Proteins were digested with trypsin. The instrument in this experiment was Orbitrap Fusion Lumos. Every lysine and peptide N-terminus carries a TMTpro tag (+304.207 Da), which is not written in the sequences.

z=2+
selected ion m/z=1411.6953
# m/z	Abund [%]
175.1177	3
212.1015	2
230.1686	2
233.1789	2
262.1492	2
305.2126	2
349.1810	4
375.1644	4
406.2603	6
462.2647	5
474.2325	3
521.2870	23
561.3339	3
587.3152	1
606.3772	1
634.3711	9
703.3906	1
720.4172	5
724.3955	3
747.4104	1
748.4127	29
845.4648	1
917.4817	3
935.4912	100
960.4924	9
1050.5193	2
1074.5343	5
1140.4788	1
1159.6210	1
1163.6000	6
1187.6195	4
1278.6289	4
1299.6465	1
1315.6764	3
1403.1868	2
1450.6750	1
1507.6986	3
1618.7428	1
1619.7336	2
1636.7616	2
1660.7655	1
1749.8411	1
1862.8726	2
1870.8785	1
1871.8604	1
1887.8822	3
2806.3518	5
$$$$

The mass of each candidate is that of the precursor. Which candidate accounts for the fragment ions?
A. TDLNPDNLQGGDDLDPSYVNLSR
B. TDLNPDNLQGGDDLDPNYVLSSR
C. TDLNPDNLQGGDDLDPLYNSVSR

The answer is B. The b and y ions that match come to 19 for A, 23 for B and 19 for C.

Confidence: high
Fragment assignments:
175.1177	y1
212.1015	internal NP
262.1492	y2
305.2126	cleaved tag
349.1810	y3
375.1644	internal PNY
406.2603	b1
462.2647	y4
474.2325	internal PNYV
521.2870	b2
561.3339	y5
587.3152	internal PNYVL
606.3772	a3
634.3711	b3
720.4172	a4
724.3955	y6
748.4127	b4
845.4648	b5
917.4817	y8-H2O
935.4912	y8
960.4924	b6
1050.5193	y9
1074.5343	b7
1159.6210	a8
1163.6000	y10
1187.6195	b8
1278.6289	y11
1315.6764	b9
1450.6750	y13
1507.6986	y14
1862.8726	y17
1887.8822	b15